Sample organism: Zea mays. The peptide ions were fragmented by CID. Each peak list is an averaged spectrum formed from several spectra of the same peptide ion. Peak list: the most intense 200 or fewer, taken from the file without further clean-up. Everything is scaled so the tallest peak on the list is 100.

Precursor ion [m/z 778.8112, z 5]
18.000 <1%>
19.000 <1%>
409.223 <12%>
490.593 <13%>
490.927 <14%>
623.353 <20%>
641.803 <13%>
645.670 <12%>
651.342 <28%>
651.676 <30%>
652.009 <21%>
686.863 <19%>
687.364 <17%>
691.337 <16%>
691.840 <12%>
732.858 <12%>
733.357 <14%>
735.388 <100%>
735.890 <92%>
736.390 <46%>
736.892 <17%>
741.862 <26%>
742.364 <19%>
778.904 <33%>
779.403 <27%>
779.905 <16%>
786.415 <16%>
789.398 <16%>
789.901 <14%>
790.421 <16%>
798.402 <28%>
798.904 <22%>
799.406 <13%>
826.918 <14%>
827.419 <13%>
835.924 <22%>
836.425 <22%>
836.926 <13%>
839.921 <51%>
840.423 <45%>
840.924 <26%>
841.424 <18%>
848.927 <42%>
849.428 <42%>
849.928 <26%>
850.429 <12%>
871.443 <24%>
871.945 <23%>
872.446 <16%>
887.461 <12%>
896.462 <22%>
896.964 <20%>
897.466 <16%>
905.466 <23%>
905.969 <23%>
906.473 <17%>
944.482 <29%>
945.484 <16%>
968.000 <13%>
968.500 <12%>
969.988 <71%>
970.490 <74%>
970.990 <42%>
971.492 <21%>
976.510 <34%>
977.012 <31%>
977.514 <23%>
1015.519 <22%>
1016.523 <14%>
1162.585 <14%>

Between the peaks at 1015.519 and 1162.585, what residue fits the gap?
Gap 147.066: phenylalanine (F), residue mass 147.068.

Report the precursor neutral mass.
The m/z less the proton mass (1.00728), all multiplied by 5, is 3889.020 Da.

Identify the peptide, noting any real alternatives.
KVTVQNLC[Carbamidomethyl]SHDVTLTLEPLANSPPLFAGTYTLHPR
How sure: 99%

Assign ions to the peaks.
y_3 at 409.223 | y_5 at 623.353 | y_6 at 786.415 | y_7 at 887.461 | y_8 at 944.482 | y_9 at 1015.519 | y_10 at 1162.585 | y_12 2+ at 686.863 | y_13 2+ at 735.388 | y_13 3+ at 490.593 | y_15 2+ at 835.924 | y_16 2+ at 871.443 | y_18 2+ at 976.510 | y_18 3+ at 651.342 | b_11 2+ at 641.803 | b_12 2+ at 691.337 | b_13 2+ at 741.862 | b_14 2+ at 798.402 | b_15 2+ at 848.927 | b_16 2+ at 905.466 | b_17 2+ at 969.988 | y_15-H2O 2+ at 826.918 | y_18-NH3 2+ at 968.000 | b_13-H2O 2+ at 732.858 | b_14-H2O 2+ at 789.398 | b_15-H2O 2+ at 839.921 | b_16-H2O 2+ at 896.462 | y_13 3+ iso1 at 490.927 | y_18 3+ iso1 at 651.676 | y_18 3+ iso2 at 652.009 | y_12 2+ iso1 at 687.364 | b_12 2+ iso1 at 691.840 | b_13-H2O 2+ iso1 at 733.357 | y_13 2+ iso1 at 735.890 | y_13 2+ iso2 at 736.390 | y_13 2+ iso3 at 736.892 | b_13 2+ iso1 at 742.364 | b_14-H2O 2+ iso1 at 789.901 | b_14 2+ iso1 at 798.904 | b_14 2+ iso2 at 799.406 | y_15-H2O 2+ iso1 at 827.419 | y_15 2+ iso1 at 836.425 | y_15 2+ iso2 at 836.926 | b_15-H2O 2+ iso1 at 840.423 | b_15-H2O 2+ iso2 at 840.924 | b_15-H2O 2+ iso3 at 841.424 | b_15 2+ iso1 at 849.428 | b_15 2+ iso2 at 849.928 | b_15 2+ iso3 at 850.429 | y_16 2+ iso1 at 871.945 | y_16 2+ iso2 at 872.446 | b_16-H2O 2+ iso1 at 896.964 | b_16-H2O 2+ iso2 at 897.466 | b_16 2+ iso1 at 905.969 | b_16 2+ iso2 at 906.473 | y_8 iso1 at 945.484 | y_18-NH3 2+ iso1 at 968.500 | b_17 2+ iso1 at 970.490 | b_17 2+ iso2 at 970.990 | b_17 2+ iso3 at 971.492 | y_18 2+ iso1 at 977.012 | y_18 2+ iso2 at 977.514 | y_9 iso1 at 1016.523

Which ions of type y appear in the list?
y3, y5, y6, y7, y8, y9, y10, y12, y13, y15, y16 and y18.

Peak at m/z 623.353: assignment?
Peak at m/z 623.353, assigned y_5: the last 5 residues (TLHPR), charge 1+.